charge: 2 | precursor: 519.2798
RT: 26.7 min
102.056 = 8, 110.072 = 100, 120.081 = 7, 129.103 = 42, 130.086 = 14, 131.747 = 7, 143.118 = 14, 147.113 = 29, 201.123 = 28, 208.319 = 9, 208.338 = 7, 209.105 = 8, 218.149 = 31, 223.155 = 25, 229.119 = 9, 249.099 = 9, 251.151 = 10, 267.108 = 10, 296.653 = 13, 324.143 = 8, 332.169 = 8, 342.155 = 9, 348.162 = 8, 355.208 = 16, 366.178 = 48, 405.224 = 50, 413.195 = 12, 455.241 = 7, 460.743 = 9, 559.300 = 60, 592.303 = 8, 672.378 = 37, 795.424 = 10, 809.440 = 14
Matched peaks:
  147.113 y1 +K
  218.149 y2 +A
  355.208 y3 +H
  559.300 y5 +GF
  672.378 y6 +I
  809.440 y7 +H
  405.224 y7(2+)
  229.119 b2 +VE
  366.178 b3 +H
  129.103 y1-H2O
  130.086 y1-NH3
  460.743 y8-H2O(2+)
  348.162 b3-H2O
  201.123 a2
  209.105 int HA
  223.155 int HI-CO
  249.099 int EH-H2O
  251.151 int HI
  267.108 int EH
  342.155 int GFH
  413.195 int GFHA
  455.241 int HIGF
  102.056 Imm-E
  110.072 Imm-H
  120.081 Imm-F
Candidate peptides: {"VEHIGFHAK": "confident"}
PTMs: none
Molecular formula: C48H72N14O12
Monoisotopic mass: 1036.5454 Da
Matched intensity: 88%
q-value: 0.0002
Source protein: Cubilin (CUBN, O60494)
Position in protein: 2675-2683
Measured neutral mass: 1036.545 Da
Stretches of unproven order: V1-E2, G5-F6

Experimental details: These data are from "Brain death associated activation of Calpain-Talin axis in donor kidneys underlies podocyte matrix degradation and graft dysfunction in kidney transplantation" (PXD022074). The sample is from Homo sapiens. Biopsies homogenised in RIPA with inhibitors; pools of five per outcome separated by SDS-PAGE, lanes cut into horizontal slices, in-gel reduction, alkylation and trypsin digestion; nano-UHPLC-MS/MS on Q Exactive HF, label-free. The sample: run type: fraction series; material: kidney cortex biopsy, pooled; fraction: gel slice 03. Enzymatic digestion was performed using trypsin. Spectra from Q Exactive HF.